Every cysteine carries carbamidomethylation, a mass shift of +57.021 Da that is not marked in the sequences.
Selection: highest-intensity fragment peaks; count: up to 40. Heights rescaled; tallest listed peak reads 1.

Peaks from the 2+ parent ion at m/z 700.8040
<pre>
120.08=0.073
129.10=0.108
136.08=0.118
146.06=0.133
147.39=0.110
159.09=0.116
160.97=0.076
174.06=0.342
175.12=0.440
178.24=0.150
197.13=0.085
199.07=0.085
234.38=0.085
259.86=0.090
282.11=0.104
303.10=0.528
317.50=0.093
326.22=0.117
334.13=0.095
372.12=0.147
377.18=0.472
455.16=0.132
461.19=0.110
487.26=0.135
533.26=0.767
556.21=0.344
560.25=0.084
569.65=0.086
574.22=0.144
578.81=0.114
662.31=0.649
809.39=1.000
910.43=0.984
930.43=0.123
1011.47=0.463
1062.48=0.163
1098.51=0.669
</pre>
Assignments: 175.12 y1, 377.18 y3, 533.26 y5, 662.31 y6, 809.39 y7, 910.43 y8, 1011.47 y9, 1098.51 y10, 174.06 b1, 303.10 b2, 372.12 b3-H2O, 574.22 b5-H2O, 146.06 a1, 120.08 Imm-F
Sequence: [Acetyl]-MESTTFEGVSDR
Confidence: 0.99
Calculated mass: 1399.5926 Da
Error: +0.6 ppm
Matched intensity: 71%
Backbone bonds with an ion: 9 of 11
Protein match: Nudix hydrolase 8-like (LOC113492174, A0A7E5VAM1)
Position in protein: 1-12
Precursor neutral mass: 1399.593 Da
Stretches of unproven order: G8-V9, S10-D11

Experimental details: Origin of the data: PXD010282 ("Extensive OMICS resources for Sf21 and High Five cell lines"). Organisms in this study: Spodoptera frugiperda and Trichoplusia ni. Conditions of this sample: strain: High Five; material: cells; extract: tryptic peptides, high pH reversed-phase prefractionated; method: MaxQuant Andromeda peak list, HCD FTMS. Protease used: trypsin. Fragment m/z values are singly charged equivalents where a charge could be assigned, and as recorded otherwise.